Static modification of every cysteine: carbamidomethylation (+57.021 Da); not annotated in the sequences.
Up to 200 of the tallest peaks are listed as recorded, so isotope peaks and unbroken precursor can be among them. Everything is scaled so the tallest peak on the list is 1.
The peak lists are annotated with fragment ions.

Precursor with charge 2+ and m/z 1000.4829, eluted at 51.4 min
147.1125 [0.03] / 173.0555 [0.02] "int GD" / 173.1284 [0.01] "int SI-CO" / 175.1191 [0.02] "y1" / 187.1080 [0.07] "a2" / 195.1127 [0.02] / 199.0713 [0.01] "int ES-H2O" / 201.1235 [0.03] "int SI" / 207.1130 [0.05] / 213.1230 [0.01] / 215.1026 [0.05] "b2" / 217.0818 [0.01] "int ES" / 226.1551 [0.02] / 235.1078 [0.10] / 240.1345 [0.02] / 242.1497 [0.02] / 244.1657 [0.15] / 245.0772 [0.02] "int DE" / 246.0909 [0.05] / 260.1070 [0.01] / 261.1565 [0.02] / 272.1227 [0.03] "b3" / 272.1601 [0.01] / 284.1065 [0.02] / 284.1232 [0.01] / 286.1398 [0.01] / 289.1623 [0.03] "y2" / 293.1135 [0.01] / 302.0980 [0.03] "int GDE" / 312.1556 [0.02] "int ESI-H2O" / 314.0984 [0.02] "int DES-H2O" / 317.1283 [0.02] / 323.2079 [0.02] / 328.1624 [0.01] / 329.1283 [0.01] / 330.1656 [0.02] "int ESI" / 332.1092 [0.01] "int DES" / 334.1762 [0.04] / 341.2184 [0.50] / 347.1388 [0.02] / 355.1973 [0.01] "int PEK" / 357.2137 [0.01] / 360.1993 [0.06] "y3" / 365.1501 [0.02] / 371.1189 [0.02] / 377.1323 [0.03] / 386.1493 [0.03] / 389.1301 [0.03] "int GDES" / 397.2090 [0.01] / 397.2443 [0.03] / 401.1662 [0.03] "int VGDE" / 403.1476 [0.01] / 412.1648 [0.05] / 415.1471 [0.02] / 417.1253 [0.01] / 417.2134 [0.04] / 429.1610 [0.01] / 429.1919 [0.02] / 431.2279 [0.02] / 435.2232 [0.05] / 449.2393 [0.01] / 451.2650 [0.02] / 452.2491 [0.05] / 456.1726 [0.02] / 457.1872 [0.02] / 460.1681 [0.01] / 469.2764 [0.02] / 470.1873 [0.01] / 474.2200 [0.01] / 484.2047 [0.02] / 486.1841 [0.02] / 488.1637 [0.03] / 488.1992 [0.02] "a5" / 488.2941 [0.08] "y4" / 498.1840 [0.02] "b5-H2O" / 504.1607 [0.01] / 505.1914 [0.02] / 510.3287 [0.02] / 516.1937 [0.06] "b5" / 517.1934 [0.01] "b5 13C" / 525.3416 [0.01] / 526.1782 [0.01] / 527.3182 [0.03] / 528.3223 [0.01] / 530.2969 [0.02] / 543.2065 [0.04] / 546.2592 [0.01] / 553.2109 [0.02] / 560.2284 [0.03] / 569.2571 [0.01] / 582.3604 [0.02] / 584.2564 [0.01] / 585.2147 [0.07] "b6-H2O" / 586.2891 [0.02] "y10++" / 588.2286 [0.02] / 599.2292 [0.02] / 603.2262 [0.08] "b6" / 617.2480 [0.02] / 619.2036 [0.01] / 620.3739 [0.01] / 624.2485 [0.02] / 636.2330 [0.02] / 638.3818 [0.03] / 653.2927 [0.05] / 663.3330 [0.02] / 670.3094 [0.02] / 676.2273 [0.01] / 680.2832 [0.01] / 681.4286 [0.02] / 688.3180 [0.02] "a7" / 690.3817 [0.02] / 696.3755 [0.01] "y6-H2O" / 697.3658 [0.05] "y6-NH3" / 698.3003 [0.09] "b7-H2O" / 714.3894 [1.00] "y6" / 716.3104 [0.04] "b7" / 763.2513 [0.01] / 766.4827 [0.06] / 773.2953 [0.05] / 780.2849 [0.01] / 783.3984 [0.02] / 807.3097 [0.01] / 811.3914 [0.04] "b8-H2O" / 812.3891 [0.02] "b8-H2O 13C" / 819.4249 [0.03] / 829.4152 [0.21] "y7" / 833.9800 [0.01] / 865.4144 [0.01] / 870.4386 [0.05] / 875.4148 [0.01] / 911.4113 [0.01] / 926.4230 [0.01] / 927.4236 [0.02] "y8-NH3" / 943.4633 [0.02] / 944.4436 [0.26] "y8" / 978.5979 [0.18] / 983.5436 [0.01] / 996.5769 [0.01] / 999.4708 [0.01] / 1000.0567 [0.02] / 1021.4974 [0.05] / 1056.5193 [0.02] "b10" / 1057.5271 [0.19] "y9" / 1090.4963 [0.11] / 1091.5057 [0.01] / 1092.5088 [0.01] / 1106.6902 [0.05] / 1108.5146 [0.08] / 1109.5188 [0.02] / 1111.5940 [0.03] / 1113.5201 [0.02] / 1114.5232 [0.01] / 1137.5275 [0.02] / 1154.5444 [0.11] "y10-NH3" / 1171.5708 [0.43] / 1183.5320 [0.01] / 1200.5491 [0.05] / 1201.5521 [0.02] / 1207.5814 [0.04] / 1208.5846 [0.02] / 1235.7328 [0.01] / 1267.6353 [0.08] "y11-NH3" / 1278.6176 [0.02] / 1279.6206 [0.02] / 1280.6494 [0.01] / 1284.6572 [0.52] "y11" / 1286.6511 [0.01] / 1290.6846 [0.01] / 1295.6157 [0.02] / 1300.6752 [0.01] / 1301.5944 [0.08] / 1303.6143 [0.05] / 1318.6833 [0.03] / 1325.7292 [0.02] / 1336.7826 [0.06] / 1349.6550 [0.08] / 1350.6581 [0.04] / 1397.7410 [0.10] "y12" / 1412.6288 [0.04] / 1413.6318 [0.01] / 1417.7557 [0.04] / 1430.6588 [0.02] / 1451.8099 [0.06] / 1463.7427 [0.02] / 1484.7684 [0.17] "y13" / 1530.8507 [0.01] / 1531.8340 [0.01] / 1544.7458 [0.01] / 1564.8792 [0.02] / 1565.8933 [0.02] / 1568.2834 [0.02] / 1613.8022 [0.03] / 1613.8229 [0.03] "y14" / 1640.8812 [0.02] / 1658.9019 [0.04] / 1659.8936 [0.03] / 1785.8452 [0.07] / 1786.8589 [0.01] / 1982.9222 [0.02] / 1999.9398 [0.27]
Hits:
  DVGDESILNIDDPEKANR [0.99]
Modifications: none
Molecular formula: C82H134N24O34
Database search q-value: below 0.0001
Precursor neutral mass: 1998.951 Da
Likely also present: YAVTLDTEKPSIVIQPPK, charge 2, m/z 1000.06; its peaks: 147.1125 y1, 235.1078 b2, 244.1657 y2, 334.1762 b3, 341.2184 y3, 435.2232 b4, 469.2764 y4, 582.3604 y5, 663.3330 b6, 681.4286 y6, 978.5979 y9, 1106.6902 y10, 1235.7328 y11, 1318.6833 b12, 1336.7826 y12, 1417.7557 b13, 1451.8099 y13, 1530.8507 b14, 1658.9019 b15

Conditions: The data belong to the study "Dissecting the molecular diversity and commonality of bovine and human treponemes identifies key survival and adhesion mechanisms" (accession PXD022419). Sample conditions: organism: Treponema phagedenis; material: cell pellet. Protein digestion was performed with trypsin. Measured on Q Exactive.